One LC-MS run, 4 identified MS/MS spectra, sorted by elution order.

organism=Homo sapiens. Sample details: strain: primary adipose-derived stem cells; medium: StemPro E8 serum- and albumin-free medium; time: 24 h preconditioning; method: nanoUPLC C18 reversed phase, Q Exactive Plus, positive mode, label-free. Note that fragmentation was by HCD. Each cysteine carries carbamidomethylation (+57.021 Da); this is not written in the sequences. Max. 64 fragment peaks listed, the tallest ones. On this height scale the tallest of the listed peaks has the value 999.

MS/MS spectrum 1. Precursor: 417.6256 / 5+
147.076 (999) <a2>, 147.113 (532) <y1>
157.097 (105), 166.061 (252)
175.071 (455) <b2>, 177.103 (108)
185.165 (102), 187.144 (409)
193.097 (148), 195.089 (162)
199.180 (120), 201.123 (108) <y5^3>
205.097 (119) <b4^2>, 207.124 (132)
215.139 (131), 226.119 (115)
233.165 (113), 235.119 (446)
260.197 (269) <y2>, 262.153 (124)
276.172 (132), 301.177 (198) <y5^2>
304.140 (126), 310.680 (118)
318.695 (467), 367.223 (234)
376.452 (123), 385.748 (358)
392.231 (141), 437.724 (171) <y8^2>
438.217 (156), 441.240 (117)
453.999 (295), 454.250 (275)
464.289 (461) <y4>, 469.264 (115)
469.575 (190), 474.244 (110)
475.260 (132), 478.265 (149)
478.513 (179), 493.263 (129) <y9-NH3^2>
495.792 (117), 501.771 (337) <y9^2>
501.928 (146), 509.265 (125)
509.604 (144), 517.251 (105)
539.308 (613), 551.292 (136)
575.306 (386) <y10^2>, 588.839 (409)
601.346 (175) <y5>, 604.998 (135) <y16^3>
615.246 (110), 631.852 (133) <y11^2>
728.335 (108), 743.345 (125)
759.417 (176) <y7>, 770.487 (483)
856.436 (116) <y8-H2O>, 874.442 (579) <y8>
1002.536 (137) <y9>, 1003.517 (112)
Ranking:
  SSPHGKDLLFKDSAHGFLK (confidence 99%)
Chemical formula: C95H146N26O27
Share of listed intensity explained: 39%
Bond coverage: 12 of 18

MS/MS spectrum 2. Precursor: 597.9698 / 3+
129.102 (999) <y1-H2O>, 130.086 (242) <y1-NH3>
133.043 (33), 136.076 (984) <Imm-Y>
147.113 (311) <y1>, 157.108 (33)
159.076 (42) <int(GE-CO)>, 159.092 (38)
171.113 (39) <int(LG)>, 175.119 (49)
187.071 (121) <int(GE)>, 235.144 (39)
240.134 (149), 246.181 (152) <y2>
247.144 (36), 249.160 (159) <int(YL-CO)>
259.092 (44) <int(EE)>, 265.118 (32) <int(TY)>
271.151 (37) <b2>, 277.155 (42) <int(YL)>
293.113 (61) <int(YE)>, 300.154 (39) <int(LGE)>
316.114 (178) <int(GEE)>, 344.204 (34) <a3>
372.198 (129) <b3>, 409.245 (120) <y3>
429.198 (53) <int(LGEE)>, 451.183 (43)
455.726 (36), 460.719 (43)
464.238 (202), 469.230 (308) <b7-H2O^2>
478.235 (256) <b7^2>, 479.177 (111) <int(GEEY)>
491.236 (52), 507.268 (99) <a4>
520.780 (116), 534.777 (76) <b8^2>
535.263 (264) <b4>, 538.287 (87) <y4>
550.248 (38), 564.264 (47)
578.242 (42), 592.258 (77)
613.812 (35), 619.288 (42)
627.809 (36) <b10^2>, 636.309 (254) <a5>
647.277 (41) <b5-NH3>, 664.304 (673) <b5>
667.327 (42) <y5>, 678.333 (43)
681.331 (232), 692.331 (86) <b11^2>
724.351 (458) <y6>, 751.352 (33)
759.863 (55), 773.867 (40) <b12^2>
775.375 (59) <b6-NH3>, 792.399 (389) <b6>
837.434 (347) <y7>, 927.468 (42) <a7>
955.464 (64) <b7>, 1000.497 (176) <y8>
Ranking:
  RNTYEKYLGEEYVK (confidence 99%)
Chemical formula: C81H122N20O26
Share of listed intensity explained: 84%
Bond coverage: 12 of 13

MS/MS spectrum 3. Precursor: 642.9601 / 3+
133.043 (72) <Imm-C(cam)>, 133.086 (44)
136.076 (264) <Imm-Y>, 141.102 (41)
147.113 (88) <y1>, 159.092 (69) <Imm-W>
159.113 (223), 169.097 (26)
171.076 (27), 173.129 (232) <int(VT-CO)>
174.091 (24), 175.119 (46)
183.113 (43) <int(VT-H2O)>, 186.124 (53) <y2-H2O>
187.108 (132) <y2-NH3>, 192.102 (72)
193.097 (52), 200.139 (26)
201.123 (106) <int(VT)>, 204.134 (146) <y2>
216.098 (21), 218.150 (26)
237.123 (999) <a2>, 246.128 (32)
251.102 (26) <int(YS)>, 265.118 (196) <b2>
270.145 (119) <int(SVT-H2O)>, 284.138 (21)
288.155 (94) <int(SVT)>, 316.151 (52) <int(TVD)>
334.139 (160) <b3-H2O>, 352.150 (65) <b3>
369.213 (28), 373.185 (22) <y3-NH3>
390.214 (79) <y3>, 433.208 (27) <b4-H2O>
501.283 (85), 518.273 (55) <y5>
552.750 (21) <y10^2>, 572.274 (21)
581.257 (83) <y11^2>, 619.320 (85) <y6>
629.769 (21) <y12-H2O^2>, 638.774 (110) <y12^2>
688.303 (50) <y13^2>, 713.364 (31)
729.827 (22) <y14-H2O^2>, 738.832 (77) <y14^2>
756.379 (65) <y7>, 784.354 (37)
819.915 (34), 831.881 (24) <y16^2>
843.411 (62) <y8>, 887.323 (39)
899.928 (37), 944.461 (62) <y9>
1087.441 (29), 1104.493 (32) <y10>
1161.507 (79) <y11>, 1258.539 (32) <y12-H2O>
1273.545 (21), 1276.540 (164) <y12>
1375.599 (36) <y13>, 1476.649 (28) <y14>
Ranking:
  TYSVTVDGCTSHTGAWGK (confidence 99%)
Chemical formula: C82H123N23O29S
Share of listed intensity explained: 80%
Bond coverage: 15 of 17

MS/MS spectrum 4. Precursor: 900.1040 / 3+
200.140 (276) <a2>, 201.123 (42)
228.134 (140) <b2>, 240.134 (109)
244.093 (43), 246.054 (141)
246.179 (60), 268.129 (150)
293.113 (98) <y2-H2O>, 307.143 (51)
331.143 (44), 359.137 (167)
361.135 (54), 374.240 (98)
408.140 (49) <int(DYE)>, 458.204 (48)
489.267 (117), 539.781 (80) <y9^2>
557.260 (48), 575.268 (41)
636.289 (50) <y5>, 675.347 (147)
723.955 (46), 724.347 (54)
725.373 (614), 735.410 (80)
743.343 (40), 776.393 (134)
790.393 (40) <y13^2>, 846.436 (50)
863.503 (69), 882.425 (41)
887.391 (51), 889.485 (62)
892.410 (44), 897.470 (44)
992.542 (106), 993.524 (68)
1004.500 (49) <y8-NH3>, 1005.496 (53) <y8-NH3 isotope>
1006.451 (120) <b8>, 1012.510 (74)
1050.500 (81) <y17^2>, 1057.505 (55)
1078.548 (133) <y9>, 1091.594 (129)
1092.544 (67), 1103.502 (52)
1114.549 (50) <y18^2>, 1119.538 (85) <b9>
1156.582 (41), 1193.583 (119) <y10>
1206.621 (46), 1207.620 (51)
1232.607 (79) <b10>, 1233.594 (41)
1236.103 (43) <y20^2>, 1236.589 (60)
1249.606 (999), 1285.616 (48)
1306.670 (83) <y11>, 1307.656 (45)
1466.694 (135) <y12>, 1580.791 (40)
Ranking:
  NLNEKDYELLCLDGTRKPVEEY (confidence 90%)
Chemical formula: C117H184N30O41S
Share of listed intensity explained: 28%
Bond coverage: 10 of 21